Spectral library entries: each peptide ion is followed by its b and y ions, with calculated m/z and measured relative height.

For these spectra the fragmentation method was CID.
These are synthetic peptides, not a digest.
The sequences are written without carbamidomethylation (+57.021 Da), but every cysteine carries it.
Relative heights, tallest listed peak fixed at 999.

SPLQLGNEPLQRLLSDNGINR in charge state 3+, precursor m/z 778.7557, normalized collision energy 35
289.162	20	y_2
298.176	40	b_3
402.246	30	y_3
426.235	90	b_4
459.267	20	y_4
501.272	10	y_9 2+
539.319	100	b_5
573.310	260	y_5
579.323	70	y_10 2+
596.340	30	b_6
643.352	30	y_11 2+
667.365	50	b_12 2+
688.337	70	y_6
699.894	30	y_12 2+
710.383	40	b_7
723.907	60	b_13 2+
748.421	320	y_13 2+
812.942	130	y_14 2+
823.965	30	b_15 2+
839.426	70	b_8
869.963	170	y_15 2+
881.478	110	b_16 2+
888.453	50	y_8
898.474	999	y_16 2+
938.500	20	b_17 2+
955.016	729	y_17 2+
1001.537	30	y_9
1019.045	290	y_18 2+
1023.553	10	b_19 2+
1049.563	10	b_10
1075.587	160	y_19 2+
1080.574	10	b_20 2+
1177.621	20	b_11

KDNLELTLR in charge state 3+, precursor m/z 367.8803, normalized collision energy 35
175.119	88	y_1
195.129	88	y_3 2+
236.132	33	b_4 2+
244.129	22	b_2
251.671	494	y_4 2+
288.203	274	y_2
300.653	878	b_5 2+
316.192	55	y_5 2+
357.195	417	b_6 2+
358.172	252	b_3
372.734	22	y_6 2+
389.251	680	y_3
407.719	154	b_7 2+
429.756	44	y_7 2+
464.261	44	b_8 2+
471.256	549	b_4
487.269	77	y_8 2+
502.335	999	y_4
600.299	538	b_5
631.377	44	y_5
713.383	55	b_6

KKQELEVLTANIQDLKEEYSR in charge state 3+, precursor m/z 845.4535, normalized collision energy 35
257.197	25	b_2
257.653	25	b_4 2+
262.151	50	y_2
342.153	25	y_5 2+
385.256	50	b_3
406.201	25	y_6 2+
425.214	175	y_3
462.743	125	y_7 2+
484.792	50	b_8 2+
514.298	125	b_4
520.256	75	y_8 2+
535.316	75	b_9 2+
554.257	325	y_4
584.286	125	y_9 2+
627.382	375	b_5
683.299	775	y_5
684.398	550	b_12 2+
697.849	250	y_11 2+
733.368	375	y_12 2+
748.428	125	b_13 2+
756.425	400	b_6
783.892	525	y_13 2+
805.941	350	b_14 2+
811.394	600	y_6
855.493	125	b_7
862.483	75	b_15 2+
889.968	525	y_15 2+
924.479	575	y_7
926.531	250	b_16 2+
954.489	450	y_16 2+
968.578	350	b_8
991.052	175	b_17 2+
1011.031	375	y_17 2+
1039.505	474	y_8
1069.625	125	b_9
1075.552	450	y_18 2+
1137.105	50	b_19 2+
1139.582	999	y_19 2+
1140.662	700	b_10
1167.564	450	y_9
1180.621	100	b_20 2+
1203.629	474	y_20 2+
1254.705	75	b_11
1280.648	50	y_10
1367.789	75	b_12
1394.691	125	y_11
1465.728	50	y_12
1495.848	25	b_13
1566.776	50	y_13
1610.875	25	b_14

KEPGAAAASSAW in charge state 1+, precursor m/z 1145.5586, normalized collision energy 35
483.256	20	b_5
554.293	50	b_6
592.273	20	y_6
625.330	70	b_7
663.310	10	y_7
696.367	120	b_8
783.400	100	b_9
870.432	230	b_10
888.421	999	y_10
941.469	559	b_11
1017.464	50	y_11

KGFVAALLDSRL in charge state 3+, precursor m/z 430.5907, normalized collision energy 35
132.102	20	y_1
245.635	30	y_4 2+
287.671	20	b_6 2+
288.203	30	y_2
302.177	320	y_5 2+
344.213	340	b_7 2+
358.719	100	y_6 2+
375.235	150	y_3
394.237	30	y_7 2+
400.755	999	b_8 2+
458.269	90	b_9 2+
490.262	999	y_4
501.785	50	b_10 2+
503.298	50	b_5
552.824	100	y_10 2+
574.335	330	b_6
579.835	589	b_11 2+
581.335	130	y_11 2+
603.346	370	y_5
687.419	669	b_7
716.430	20	y_6
800.503	10	b_8

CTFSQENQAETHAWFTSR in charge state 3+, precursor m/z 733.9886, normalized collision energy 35
262.151	60	y_2
363.199	30	y_3
409.154	60	b_3
452.725	20	y_7 2+
496.186	20	b_4
503.249	60	y_8 2+
510.267	30	y_4
567.770	30	y_9 2+
603.289	70	y_10 2+
624.245	30	b_5
667.318	50	y_11 2+
696.346	70	y_5
717.291	60	b_12 2+
724.339	220	y_12 2+
753.287	20	b_6
767.383	50	y_6
788.861	390	y_13 2+
845.849	50	b_14 2+
852.890	170	y_14 2+
896.406	759	y_15 2+
904.442	20	y_7
969.907	999	b_16 2+
1005.490	20	y_8
1020.464	40	y_17 2+

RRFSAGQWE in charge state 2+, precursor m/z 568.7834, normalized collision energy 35
309.677	64	b_5 2+
313.210	161	b_2
334.140	483	y_2
338.188	193	b_6 2+
402.217	967	b_7 2+
460.278	97	b_3
462.198	97	y_3
490.733	64	y_8 2+
495.257	999	b_8 2+
519.220	129	y_4
547.310	258	b_4
590.257	64	y_5
618.347	64	b_5
675.369	161	b_6
677.289	97	y_6
803.427	193	b_7
824.357	97	y_7
980.458	129	y_8

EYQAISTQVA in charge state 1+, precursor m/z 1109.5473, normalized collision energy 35
492.209	20	b_4
605.293	140	b_5
618.346	20	y_6
692.325	50	b_6
793.373	40	b_7
817.441	10	y_8
921.431	300	b_8
1020.500	999	b_9

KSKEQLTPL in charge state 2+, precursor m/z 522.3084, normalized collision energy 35
229.155	619	y_2
330.202	80	y_3
344.229	10	b_3
408.235	30	b_7 2+
414.745	10	y_7 2+
443.286	20	y_4
456.761	100	b_8 2+
458.261	20	y_8 2+
473.272	70	b_4
571.345	10	y_5
601.330	20	b_5
700.388	30	y_6
714.414	110	b_6
815.462	999	b_7
828.483	20	y_7
915.515	110	y_8

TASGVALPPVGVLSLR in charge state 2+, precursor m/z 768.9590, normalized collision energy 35
416.214	30	b_5
469.295	90	y_9 2+
487.251	30	b_6
488.319	10	y_4
600.335	270	b_7
644.409	30	y_6
682.917	10	y_14 2+
893.509	20	b_10
937.583	999	y_9
1050.667	120	y_10
1121.704	150	y_11

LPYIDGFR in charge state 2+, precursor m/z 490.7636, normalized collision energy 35
211.144	50	b_2
374.207	80	b_3
379.209	130	y_3
385.695	80	y_6 2+
434.222	999	y_7 2+
494.236	40	y_4
602.318	40	b_5
607.320	140	y_5
770.383	240	y_6
867.436	70	y_7